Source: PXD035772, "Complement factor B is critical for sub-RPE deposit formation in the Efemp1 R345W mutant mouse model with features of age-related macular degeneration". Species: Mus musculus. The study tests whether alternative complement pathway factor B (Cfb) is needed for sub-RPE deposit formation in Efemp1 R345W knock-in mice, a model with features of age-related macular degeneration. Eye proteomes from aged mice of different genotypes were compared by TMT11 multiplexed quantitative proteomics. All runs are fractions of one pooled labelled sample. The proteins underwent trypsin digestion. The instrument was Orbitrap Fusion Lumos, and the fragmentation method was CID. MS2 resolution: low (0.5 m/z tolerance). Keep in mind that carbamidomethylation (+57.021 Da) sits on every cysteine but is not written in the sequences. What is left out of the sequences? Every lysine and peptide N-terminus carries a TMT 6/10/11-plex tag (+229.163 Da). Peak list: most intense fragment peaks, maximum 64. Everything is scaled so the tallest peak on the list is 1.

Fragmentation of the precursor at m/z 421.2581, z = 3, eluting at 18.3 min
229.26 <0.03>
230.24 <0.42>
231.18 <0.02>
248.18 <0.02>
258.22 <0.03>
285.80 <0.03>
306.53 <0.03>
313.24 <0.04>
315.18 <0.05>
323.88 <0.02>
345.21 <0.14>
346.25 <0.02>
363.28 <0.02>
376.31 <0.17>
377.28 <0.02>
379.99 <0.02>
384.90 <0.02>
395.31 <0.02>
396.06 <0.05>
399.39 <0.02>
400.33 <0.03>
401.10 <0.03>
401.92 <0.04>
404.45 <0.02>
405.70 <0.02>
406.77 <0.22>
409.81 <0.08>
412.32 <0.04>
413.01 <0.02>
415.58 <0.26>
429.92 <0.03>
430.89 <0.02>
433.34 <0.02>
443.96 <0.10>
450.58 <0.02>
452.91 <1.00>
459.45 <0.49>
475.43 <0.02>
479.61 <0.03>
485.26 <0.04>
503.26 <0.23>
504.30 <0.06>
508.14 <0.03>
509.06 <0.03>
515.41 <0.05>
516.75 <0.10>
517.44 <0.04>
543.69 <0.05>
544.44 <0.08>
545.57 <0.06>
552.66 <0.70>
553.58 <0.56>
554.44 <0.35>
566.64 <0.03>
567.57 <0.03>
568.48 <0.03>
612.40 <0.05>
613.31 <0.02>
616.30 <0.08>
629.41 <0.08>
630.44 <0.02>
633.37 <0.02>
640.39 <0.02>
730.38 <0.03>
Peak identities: 459.45 -> y6++, 415.58 -> parent-H2O+++, 503.26 -> b3, 376.31 -> y1, 345.21 -> b1, 443.96 -> b6++, 629.41 -> y3-NH3, 616.30 -> b4, 504.30 -> b3 M+1, 485.26 -> b3-H2O, 730.38 -> b5, 377.28 -> y1 M+1, 630.44 -> y3-NH3 M+1
Interpretation: DGTINRK
Confidence: 99%
Chemical formula: C48[13C]8H98N14[15N]2O16
Precursor mass error: -2.5 ppm
Cleavages seen: 5 of 6
Source protein: Bifunctional coenzyme A synthase (Coasy, Q9DBL7)
Order not shown by the fragments: G2-T3